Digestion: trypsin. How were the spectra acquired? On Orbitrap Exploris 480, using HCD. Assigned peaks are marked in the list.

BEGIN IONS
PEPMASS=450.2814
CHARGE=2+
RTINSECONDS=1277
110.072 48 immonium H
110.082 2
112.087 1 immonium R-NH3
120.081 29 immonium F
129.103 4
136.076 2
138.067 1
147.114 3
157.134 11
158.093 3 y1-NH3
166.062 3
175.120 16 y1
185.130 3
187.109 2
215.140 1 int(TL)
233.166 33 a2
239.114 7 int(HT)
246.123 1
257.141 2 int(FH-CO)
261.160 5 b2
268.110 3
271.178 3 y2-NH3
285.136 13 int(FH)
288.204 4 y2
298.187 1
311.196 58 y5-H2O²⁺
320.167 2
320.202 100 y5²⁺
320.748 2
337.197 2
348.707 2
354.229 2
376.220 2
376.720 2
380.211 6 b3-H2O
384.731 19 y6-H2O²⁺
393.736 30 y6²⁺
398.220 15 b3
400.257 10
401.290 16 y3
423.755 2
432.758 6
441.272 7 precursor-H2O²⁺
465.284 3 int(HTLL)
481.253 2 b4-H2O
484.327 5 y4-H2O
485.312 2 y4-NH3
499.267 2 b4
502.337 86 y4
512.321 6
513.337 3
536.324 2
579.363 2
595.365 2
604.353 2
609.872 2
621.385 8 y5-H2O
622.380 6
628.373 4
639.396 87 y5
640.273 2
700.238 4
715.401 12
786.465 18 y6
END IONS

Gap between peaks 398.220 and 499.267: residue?
Between the peaks lies a gap of 101.047, matching threonine (T), for which the residue mass is 101.048.

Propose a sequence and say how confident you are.
LFHTLLR
Estimated probability: 99%